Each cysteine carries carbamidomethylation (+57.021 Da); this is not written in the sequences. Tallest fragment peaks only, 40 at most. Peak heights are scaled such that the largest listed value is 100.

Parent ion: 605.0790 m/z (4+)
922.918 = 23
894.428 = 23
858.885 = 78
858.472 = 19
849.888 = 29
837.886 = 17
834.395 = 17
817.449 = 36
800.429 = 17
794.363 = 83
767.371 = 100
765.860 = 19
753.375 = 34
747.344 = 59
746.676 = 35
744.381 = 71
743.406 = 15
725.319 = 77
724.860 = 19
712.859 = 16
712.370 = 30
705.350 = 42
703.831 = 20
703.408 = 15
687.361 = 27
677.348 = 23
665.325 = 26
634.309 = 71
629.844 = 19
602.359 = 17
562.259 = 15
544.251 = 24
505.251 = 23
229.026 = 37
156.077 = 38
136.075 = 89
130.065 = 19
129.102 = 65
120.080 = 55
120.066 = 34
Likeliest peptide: KQAGITVRM(ox)VTGDNINTARAIAT
Confidence: very likely
Alternatives: none
Formula: C100H177N33O34S
Mass error: +0.5 ppm
Backbone bonds with an ion: 7 of 22
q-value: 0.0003
Organism: Homo sapiens
Assignments: y1 (120.066) | b2-H2O++ (120.080) | y6 (602.359) | b12++ (629.844) | b13++ (687.361) | y7 (703.408) | b14++ (744.381) | y8-NH3 (800.429) | y8 (817.449)

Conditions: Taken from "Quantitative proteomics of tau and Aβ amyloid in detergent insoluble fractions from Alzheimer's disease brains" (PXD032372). Origin (species): Homo sapiens. Experimental condition: material: frontal cortex; clinical group: Alzheimer's disease. The peptides come from proteins digested with Lys-N. These are HCD spectra acquired on Orbitrap Eclipse.